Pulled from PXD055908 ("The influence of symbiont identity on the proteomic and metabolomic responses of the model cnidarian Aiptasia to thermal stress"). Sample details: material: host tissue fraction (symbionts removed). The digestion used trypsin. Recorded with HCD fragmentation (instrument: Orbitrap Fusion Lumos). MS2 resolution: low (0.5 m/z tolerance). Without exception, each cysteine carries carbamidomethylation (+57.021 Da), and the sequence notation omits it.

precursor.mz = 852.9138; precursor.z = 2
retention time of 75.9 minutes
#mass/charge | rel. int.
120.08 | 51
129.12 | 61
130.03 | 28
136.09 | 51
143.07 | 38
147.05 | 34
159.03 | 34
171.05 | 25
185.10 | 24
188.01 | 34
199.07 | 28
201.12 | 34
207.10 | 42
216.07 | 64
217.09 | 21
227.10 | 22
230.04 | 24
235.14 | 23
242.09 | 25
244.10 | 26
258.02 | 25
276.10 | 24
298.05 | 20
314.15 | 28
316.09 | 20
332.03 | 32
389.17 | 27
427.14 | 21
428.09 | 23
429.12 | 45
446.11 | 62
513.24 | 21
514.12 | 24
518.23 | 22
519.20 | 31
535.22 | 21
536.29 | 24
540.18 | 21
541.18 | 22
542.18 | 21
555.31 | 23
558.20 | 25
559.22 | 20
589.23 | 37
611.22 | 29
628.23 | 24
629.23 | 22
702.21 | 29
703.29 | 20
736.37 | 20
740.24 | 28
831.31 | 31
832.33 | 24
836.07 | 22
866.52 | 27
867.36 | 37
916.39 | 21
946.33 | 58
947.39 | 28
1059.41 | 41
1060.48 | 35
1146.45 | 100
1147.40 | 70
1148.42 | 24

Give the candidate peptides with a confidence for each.
NTDDISIDEIAELEK - 99%

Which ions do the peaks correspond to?
147.05 → y1
276.10 → y2
389.17 → y3
518.23 → y4
589.23 → y5
702.21 → y6
831.31 → y7
946.33 → y8
1059.41 → y9
1146.45 → y10
216.07 → b2
446.11 → b4
258.02 → y2-H2O
199.07 → b2-NH3
428.09 → b4-H2O
541.18 → b5-H2O
628.23 → b6-H2O
188.01 → a2
947.39 → y8 isotope
1060.48 → y9 isotope
1147.40 → y10 isotope

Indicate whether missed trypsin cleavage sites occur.
The peptide contains none.